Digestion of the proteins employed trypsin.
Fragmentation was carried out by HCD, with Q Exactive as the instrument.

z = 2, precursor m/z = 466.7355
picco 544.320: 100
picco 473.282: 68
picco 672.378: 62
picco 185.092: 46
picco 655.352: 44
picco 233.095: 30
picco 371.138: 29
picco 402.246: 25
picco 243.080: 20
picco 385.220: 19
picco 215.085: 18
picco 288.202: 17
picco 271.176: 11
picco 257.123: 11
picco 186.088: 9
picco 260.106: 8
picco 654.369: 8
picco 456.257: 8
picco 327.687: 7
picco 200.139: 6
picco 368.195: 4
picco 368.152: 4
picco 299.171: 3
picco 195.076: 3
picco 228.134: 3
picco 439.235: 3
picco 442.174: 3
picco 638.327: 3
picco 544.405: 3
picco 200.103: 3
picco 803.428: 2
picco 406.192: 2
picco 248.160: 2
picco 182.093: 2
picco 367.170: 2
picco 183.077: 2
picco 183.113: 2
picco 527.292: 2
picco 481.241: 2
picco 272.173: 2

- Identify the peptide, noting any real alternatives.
  1. EMQAANLR (prob. 0.99)

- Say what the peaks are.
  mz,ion
186.088,int(AN)
200.103,int(QA)
200.139,int(NL-CO)
228.134,int(NL)
233.095,a(2)
243.080,b(2)-H2O
257.123,int(AAN)
260.106,int(MQ)
271.176,y(2)-NH3
288.202,y(2)
299.171,int(ANL)
371.138,b(3)-H2O
385.220,y(3)-NH3
402.246,y(3)
442.174,b(4)-H2O
456.257,y(4)-NH3
473.282,y(4)
527.292,y(5)-NH3
544.320,y(5)
655.352,y(6)-NH3
672.378,y(6)

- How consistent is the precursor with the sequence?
  The mass error is +2.0 ppm, as the calculated m/z is 466.7346.

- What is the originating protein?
  Uncharacterized protein (LMXM_04_0800, E9AK63), residues 202 to 209.

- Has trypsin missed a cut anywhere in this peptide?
  Zero.